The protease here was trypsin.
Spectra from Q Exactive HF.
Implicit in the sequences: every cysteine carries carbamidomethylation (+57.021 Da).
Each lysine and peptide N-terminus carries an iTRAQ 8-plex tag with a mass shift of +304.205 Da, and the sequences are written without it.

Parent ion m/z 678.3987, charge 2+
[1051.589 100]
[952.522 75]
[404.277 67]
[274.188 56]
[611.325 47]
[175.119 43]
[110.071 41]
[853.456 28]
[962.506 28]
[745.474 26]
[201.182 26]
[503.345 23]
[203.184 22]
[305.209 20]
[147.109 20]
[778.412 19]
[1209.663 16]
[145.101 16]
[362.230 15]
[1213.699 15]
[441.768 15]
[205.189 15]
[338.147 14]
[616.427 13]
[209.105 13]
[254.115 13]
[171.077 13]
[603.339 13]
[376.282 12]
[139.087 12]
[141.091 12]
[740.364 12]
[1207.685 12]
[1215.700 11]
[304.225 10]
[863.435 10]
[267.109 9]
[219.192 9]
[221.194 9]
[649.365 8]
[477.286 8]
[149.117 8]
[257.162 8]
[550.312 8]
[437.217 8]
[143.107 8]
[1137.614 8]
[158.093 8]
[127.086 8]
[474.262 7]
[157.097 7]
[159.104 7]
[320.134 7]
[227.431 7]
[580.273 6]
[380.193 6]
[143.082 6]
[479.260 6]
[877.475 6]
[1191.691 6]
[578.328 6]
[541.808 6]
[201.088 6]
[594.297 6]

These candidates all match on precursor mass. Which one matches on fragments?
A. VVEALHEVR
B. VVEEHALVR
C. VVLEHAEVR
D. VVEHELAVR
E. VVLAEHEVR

Choice C, VVLEHAEVR. b and y ions matched to peaks: 8 for A, 7 for B, 14 for C, 7 for D and 10 for E.

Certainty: 99%
Fragment matches:
imm H 110.071
y1-17 158.093
y1 175.119
internal AE 201.088
y2-17 257.162
internal EH 267.109
y2 274.188
cleaved tag 305.209
internal EHA-18 320.134
internal EHA 338.147
a1 376.282
internal LEH 380.193
b1 404.277
b5^2 441.768
y4 474.262
b6^2 477.286
internal VLEH 479.260
b2 503.345
b7^2 541.808
y5-17 594.297
y5 611.325
b3 616.427
y6 740.364
b4 745.474
y7 853.456
y8 952.522